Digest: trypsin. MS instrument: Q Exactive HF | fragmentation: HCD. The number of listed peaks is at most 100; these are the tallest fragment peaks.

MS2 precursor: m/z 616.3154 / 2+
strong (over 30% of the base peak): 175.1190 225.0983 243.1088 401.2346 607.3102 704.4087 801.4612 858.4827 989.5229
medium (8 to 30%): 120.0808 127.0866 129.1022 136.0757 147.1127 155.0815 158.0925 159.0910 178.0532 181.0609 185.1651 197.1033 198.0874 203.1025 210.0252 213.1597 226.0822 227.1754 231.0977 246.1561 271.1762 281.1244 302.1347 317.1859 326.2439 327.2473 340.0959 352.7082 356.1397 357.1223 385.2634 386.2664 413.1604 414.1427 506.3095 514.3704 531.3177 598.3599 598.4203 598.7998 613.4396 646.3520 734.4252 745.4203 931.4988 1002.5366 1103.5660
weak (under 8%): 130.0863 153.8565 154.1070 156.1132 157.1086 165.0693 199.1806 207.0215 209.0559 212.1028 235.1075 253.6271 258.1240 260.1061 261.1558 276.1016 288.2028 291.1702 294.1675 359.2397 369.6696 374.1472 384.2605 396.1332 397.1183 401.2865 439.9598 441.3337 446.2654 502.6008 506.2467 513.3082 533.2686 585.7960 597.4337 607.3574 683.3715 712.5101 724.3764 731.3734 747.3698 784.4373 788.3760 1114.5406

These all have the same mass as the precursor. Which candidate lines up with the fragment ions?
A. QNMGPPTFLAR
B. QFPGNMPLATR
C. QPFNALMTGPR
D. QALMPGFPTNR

Option A, QNMGPPTFLAR.

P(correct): 99%
Fragment matches:
mz,ion
120.08,imm. F
127.09,int GP-CO
155.08,int GP
157.11,y1-H2O
158.09,y1-NH3
175.12,y1
225.10,b2-H2O
226.08,b2-NH3
243.11,b2
246.16,y2
352.71,y6²⁺
356.14,b3-H2O
357.12,b3-NH3
359.24,y3
374.15,b3
401.23,y7²⁺
413.16,b4-H2O
414.14,b4-NH3
506.31,y4
607.31,precursor-H2O²⁺
607.36,y5
704.41,y6
784.44,y7-NH3
801.46,y7
858.48,y8
989.52,y9
1103.57,y10